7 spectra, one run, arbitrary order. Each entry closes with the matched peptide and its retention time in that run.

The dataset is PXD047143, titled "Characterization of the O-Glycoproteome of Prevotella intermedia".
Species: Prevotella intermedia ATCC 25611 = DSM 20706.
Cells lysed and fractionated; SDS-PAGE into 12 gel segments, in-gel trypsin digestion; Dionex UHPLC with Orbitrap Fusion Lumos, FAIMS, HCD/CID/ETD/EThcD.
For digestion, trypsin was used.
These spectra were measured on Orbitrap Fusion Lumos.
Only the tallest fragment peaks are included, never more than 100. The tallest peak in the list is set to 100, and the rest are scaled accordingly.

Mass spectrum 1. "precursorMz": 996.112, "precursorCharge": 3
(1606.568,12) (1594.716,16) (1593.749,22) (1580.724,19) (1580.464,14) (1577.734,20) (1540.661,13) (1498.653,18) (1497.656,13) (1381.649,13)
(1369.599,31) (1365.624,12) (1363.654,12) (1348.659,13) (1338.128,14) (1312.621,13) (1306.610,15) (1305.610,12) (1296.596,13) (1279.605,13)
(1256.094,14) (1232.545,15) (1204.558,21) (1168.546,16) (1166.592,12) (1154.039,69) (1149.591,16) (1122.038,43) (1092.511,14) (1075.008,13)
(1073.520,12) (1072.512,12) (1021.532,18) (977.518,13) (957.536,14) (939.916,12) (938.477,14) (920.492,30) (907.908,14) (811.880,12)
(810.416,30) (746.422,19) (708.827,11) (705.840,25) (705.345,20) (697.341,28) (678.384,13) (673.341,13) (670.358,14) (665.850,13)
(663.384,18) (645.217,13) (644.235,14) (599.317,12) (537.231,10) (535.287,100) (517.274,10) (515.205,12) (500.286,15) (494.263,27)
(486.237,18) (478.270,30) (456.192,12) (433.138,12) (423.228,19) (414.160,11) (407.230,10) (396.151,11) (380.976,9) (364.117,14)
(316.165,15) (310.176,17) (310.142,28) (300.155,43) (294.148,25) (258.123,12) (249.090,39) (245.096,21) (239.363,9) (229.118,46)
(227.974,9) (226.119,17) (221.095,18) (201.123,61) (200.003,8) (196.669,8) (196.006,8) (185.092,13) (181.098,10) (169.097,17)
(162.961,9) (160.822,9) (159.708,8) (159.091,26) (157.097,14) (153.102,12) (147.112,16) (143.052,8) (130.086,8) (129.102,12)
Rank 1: M[Oxidation]TDNTTPAFLAYFQHC[Carbamidomethyl]FDM[Oxidation]KPQYK
Posterior probability: 0.99
Fragment assignments:
- y1-H2O+, 129.10
- y1-NH3+, 130.09
- y1+, 147.11
- b2-CH4SO+, 185.09
- a2+, 221.10
- b2+, 249.09
- TTP internal, 300.16
- y2+, 310.18
- PAF internal, 316.17
- b3+, 364.12
- b4-CH4SO+, 414.16
- PAFLA internal, 500.29
- y4-H2O+, 517.27
- y4+, 535.29
- y5+, 663.38
- y6-CH4SO+, 746.42
- y6+, 810.42
- y14++, 939.92
- y8+, 1072.51
- y8+ isotope, 1073.52
- y18-CH4SO++, 1122.04
- y18++, 1154.04
- y9-CH4SO+, 1168.55
- y19++, 1204.56
- y9+, 1232.55
- y10-CH4SO+, 1305.61
- y10-CH4SO+ isotope, 1306.61
- y10+, 1369.60
- y11+, 1497.66
- y11+ isotope, 1498.65
- y12-CH4SO+, 1580.72
Elution time: 47.2 minutes

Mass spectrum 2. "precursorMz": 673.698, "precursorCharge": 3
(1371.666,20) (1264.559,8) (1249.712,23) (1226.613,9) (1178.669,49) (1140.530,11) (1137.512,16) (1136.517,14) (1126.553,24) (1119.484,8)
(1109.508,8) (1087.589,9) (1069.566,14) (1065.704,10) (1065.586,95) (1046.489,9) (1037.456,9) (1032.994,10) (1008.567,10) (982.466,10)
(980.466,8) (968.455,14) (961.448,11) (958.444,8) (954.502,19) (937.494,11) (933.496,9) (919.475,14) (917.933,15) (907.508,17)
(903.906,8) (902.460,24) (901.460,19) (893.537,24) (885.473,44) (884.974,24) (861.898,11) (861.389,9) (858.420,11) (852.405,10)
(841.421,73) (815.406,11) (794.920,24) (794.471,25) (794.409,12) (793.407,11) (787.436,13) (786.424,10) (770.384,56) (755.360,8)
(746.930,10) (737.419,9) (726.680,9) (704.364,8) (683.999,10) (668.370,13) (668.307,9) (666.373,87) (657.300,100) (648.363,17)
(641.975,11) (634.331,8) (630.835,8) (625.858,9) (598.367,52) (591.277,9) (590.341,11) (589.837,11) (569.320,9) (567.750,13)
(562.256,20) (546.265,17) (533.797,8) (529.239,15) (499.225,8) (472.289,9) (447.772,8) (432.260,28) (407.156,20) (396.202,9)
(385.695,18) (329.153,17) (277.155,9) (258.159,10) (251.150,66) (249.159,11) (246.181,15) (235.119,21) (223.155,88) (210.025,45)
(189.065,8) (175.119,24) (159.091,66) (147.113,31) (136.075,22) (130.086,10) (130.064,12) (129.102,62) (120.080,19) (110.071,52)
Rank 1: HIYDQLALGDVKPHWVK
Posterior probability: 0.99
Fragment assignments:
- immonium H, 110.07
- y1-H2O+, 129.10
- y1-NH3+, 130.09
- immonium Y, 136.08
- y1+, 147.11
- immonium W, 159.09
- a2+, 223.16
- PH internal, 235.12
- y2+, 246.18
- IY-CO internal, 249.16
- b2+, 251.15
- IY internal, 277.16
- b5++, 329.15
- b6++, 385.70
- b3-H2O+, 396.20
- YDQ internal, 407.16
- y3+, 432.26
- b4+, 529.24
- y4+, 569.32
- y10++, 589.84
- y10++ isotope, 590.34
- b5+, 657.30
- y5+, 666.37
- y13-NH3++, 737.42
- b6+, 770.38
- y6+, 794.47
- b7+, 841.42
- y15++, 884.97
- y15++ isotope, 885.47
- y7+, 893.54
- b8+, 954.50
- y8+, 1008.57
- y9+, 1065.59
- b10+, 1126.55
- y10+, 1178.67
- y11+, 1249.71
Elution time: 37.7 minutes

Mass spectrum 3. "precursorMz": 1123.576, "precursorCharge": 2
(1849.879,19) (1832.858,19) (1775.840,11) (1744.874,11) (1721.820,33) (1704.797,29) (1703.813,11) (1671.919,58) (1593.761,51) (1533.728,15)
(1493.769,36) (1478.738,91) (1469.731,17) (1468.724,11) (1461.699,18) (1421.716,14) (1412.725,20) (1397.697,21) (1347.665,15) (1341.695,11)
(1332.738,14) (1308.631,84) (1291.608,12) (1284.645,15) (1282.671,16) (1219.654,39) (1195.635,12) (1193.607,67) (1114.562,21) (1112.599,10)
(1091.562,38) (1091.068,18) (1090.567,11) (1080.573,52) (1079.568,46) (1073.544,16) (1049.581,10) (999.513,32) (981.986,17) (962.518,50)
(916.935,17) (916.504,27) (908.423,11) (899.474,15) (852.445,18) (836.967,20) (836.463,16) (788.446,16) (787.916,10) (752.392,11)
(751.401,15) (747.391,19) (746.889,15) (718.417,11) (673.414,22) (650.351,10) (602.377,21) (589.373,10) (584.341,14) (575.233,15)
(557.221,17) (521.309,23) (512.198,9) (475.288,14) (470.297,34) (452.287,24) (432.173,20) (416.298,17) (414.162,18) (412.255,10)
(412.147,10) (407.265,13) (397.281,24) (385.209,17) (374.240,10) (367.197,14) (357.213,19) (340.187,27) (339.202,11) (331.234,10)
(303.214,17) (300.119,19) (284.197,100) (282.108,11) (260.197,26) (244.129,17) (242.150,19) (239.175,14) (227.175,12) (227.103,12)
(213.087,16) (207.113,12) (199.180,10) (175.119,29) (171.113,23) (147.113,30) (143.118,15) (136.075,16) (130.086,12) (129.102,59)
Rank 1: GILLQQDGIDNYNEAWLKR
Posterior probability: 0.99
Fragment assignments:
- immonium Y, 136.08
- a2+, 143.12
- b2+, 171.11
- y1+, 175.12
- IL-CO internal, 199.18
- IL internal, 227.18
- LQ internal, 242.15
- b3+, 284.20
- y2+, 303.21
- b4+, 397.28
- y3+, 416.30
- y4+, 602.38
- y5+, 673.41
- b7-NH3+, 751.40
- y7-NH3+, 899.47
- y7+, 916.50
- y15-NH3++, 916.94
- y16++, 981.99
- y8+, 1079.57
- y8+ isotope, 1080.57
- y9+, 1193.61
- y10-NH3+, 1291.61
- y10+, 1308.63
- y11+, 1421.72
- y12-NH3+, 1461.70
- y12+, 1478.74
- y13+, 1593.76
- y14-H2O+, 1703.81
- y14-NH3+, 1704.80
- y14+, 1721.82
- y15-NH3+, 1832.86
- y15+, 1849.88
Probable co-eluting peptide: IDKLNQADSM[Oxidation]IFTTENFLK [z=2] - y1+ 147.11, y2+ 260.20, b3+ 357.21, y3+ 407.27, b4+ 470.30, y4+ 521.31, b5+ 584.34, y5+ 650.35, y7+ 852.45, y8+ 999.51, y9+ 1112.60
Elution time: 44.4 minutes

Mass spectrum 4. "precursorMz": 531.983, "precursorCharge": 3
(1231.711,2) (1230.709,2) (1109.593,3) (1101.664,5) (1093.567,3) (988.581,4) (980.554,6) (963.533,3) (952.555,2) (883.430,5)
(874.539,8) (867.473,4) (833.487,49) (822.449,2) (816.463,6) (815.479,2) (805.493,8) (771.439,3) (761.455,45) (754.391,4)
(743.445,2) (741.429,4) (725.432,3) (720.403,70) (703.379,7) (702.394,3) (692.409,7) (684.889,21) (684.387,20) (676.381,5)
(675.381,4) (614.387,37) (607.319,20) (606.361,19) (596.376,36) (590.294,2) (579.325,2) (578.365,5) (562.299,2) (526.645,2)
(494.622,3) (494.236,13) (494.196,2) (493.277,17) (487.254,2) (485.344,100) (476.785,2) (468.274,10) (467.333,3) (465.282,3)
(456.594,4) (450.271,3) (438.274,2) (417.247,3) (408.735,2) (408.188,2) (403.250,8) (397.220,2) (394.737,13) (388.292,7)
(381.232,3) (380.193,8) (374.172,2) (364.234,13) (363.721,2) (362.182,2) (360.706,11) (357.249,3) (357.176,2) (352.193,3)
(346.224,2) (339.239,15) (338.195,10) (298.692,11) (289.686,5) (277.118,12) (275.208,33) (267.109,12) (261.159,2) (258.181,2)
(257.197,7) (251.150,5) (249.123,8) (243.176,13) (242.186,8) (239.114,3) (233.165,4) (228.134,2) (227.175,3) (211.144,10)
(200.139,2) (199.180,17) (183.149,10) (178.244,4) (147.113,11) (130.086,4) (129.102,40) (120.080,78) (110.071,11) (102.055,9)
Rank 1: LLHELNLFEPIKK
Posterior probability: 0.99
Fragment assignments:
- immonium E, 102.06
- immonium H, 110.07
- immonium F, 120.08
- y1-H2O+, 129.10
- y1-NH3+, 130.09
- y1+, 147.11
- PI-CO internal, 183.15
- a2+, 199.18
- LN-CO internal, 200.14
- PI internal, 211.14
- b2+, 227.18
- LN internal, 228.13
- LF-CO internal, 233.17
- HE-CO internal, 239.11
- IK internal, 242.19
- y4++, 243.18
- FE-CO internal, 249.12
- LH internal, 251.15
- y2-H2O+, 257.20
- y2-NH3+, 258.18
- LF internal, 261.16
- HE internal, 267.11
- y2+, 275.21
- FE internal, 277.12
- y5-H2O++, 298.69
- PIK internal, 339.24
- b3-H2O+, 346.22
- b6-NH3++, 352.19
- ELN internal, 357.18
- b6++, 360.71
- LHE-H2O internal, 362.18
- b3+, 364.23
- FEP internal, 374.17
- LHE internal, 380.19
- y6++, 381.23
- y3+, 388.29
- b7-NH3++, 408.74
- b7++, 417.25
- y11+++, 456.59
- a4+, 465.28
- y4-H2O+, 467.33
- y4+, 485.34
- LFEP internal, 487.25
- b4+, 493.28
- HELN internal, 494.24
- a5+, 578.37
- y5-H2O+, 596.38
- b5+, 606.36
- y5+, 614.39
- y11-H2O++, 675.38
- y11++, 684.39
- y11++ isotope, 684.89
- a6+, 692.41
- b6-H2O+, 702.39
- b6-NH3+, 703.38
- b6+, 720.40
- y6-H2O+, 743.45
- y6+, 761.46
- a7+, 805.49
- b7-H2O+, 815.48
- b7-NH3+, 816.46
- b7+, 833.49
- y7+, 874.54
- a8+, 952.56
- b8-NH3+, 963.53
- b8+, 980.55
- y8+, 988.58
- y9+, 1101.66
- b9+, 1109.59
- y10+, 1230.71
- y10+ isotope, 1231.71
Elution time: 38.5 minutes

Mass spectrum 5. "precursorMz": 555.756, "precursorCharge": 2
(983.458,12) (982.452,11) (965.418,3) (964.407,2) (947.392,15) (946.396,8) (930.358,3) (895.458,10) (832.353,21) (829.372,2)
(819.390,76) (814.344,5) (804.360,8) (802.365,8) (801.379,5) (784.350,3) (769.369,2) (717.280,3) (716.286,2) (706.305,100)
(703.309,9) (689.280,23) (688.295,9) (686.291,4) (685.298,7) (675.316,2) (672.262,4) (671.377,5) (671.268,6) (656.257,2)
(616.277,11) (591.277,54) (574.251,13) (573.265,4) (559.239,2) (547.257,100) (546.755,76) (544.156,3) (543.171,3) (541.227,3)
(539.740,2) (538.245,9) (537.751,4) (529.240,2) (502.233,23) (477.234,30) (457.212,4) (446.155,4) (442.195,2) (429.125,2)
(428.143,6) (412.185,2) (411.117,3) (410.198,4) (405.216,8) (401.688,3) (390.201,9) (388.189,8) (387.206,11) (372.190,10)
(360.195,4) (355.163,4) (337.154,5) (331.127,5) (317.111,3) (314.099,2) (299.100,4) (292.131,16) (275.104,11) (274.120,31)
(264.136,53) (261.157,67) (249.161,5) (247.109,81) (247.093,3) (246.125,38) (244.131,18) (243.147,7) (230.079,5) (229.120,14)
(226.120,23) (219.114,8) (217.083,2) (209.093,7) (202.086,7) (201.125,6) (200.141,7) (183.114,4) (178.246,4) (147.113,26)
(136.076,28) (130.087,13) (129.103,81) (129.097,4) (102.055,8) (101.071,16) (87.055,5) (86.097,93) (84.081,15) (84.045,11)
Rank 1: QYLDNSENK
Posterior probability: 0.99
Fragment assignments:
- immonium E-H2O, 84.05
- immonium K-NH3, 84.08
- immonium L/I, 86.10
- immonium N, 87.06
- a1+, 101.07
- immonium E, 102.06
- y1-H2O+, 129.10
- y1-NH3+, 130.09
- immonium Y, 136.08
- y1+, 147.11
- LD-CO internal, 201.13
- NS internal, 202.09
- SE internal, 217.08
- LD internal, 229.12
- DN internal, 230.08
- y2-H2O+, 243.15
- y2-NH3+, 244.13
- y2+, 261.16
- a2+, 264.14
- b2-H2O+, 274.12
- b2-NH3+, 275.10
- b2+, 292.13
- DNS-H2O internal, 299.10
- DNS internal, 317.11
- NSE internal, 331.13
- y3-H2O+, 372.19
- b3-H2O+, 387.21
- b3-NH3+, 388.19
- y3+, 390.20
- y7-NH3++, 401.69
- b3+, 405.22
- y7++, 410.20
- DNSE internal, 446.16
- y4+, 477.23
- b4-H2O+, 502.23
- precursor-H2O++, 546.76
- precursor-H2O++ isotope, 547.26
- y5-H2O+, 573.27
- y5-NH3+, 574.25
- y5+, 591.28
- b5-H2O+, 616.28
- y6-H2O+, 688.30
- y6-NH3+, 689.28
- b6-H2O+, 703.31
- y6+, 706.31
- y7-H2O+, 801.38
- y7-NH3+, 802.37
- y7+, 819.39
- b7-H2O+, 832.35
- b8-H2O+, 946.40
- b8+, 964.41
- y8-NH3+, 965.42
- y8+, 982.45
- y8+ isotope, 983.46
Elution time: 21.5 minutes

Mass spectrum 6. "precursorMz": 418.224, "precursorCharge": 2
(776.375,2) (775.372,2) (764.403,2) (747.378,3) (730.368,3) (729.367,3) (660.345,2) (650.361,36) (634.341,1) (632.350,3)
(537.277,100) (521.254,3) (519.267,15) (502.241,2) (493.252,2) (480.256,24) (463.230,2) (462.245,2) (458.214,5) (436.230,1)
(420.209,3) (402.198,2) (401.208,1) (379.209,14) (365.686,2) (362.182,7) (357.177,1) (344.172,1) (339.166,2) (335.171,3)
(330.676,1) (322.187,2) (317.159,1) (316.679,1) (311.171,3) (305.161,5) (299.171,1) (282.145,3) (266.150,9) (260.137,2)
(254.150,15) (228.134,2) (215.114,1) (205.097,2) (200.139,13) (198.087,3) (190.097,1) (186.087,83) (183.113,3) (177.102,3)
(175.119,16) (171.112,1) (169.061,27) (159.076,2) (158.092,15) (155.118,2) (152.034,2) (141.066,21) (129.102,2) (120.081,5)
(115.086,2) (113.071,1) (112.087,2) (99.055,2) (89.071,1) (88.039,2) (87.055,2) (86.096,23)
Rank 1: ANIGTGFR
Posterior probability: 0.99
Fragment assignments:
- immonium L/I, 86.10
- immonium N, 87.06
- immonium R-NH3, 112.09
- immonium F, 120.08
- GT-H2O internal, 141.07
- a2+, 158.09
- GT internal, 159.08
- b2-NH3+, 169.06
- IG internal, 171.11
- y1+, 175.12
- GF-CO internal, 177.10
- b2+, 186.09
- NI-CO internal, 200.14
- GF internal, 205.10
- NI internal, 228.13
- y5-H2O++, 260.14
- b3-NH3+, 282.15
- b3+, 299.17
- y2-NH3+, 305.16
- y6-H2O++, 316.68
- y2+, 322.19
- b4-NH3+, 339.17
- y3-NH3+, 362.18
- y3+, 379.21
- y4-H2O+, 462.25
- y4-NH3+, 463.23
- y4+, 480.26
- y5-H2O+, 519.27
- y5+, 537.28
- y6-H2O+, 632.35
- y6+, 650.36
- y7-NH3+, 747.38
- y7+, 764.40
Elution time: 26.3 minutes

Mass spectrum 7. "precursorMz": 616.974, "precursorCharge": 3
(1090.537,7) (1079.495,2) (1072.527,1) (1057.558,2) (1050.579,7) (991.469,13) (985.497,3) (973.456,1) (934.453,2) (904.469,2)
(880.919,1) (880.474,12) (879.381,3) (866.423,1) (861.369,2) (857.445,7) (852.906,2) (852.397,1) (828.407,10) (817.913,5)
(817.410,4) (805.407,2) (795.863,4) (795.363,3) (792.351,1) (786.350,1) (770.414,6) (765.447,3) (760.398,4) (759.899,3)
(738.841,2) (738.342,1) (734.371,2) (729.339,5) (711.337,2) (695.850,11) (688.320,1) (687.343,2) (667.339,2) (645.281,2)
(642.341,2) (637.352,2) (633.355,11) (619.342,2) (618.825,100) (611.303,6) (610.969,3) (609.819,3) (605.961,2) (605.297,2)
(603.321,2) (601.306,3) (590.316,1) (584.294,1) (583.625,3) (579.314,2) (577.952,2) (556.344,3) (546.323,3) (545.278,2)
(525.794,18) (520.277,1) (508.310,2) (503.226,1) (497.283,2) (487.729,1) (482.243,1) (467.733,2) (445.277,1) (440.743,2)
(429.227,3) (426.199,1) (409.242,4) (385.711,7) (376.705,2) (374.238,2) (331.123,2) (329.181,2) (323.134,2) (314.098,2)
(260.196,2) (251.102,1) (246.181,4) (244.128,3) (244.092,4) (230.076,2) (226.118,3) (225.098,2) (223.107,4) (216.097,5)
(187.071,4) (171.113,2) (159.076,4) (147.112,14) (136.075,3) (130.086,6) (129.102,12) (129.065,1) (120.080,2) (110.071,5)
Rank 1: TNDKGEFSLSHSTANLK
Posterior probability: 0.99
Fragment assignments:
- immonium H, 110.07
- immonium F, 120.08
- y1-H2O+, 129.10
- y1-NH3+, 130.09
- y1+, 147.11
- b2+, 216.10
- y2+, 260.20
- b3-NH3+, 314.10
- b3+, 331.12
- y3+, 374.24
- y7-H2O++, 376.71
- y7++, 385.71
- y8++, 429.23
- y4+, 445.28
- b9-H2O++, 487.73
- y10-H2O++, 520.28
- y15+++, 545.28
- y5+, 546.32
- precursor-H2O+++, 610.97
- precursor-NH3+++, 611.30
- y6+, 633.36
- b6+, 645.28
- y12++, 667.34
- y13-NH3++, 687.34
- y13++, 695.85
- b14-H2O++, 729.34
- b14++, 738.34
- b14++ isotope, 738.84
- y14++, 759.90
- y14++ isotope, 760.40
- y7+, 770.41
- b15-H2O++, 786.35
- b7+, 792.35
- b15++, 795.36
- b15++ isotope, 795.86
- y15++, 817.41
- y15++ isotope, 817.91
- y8+, 857.45
- b8-H2O+, 861.37
- b8+, 879.38
- y10+, 1057.56
- b10+, 1079.50
Elution time: 26.4 minutes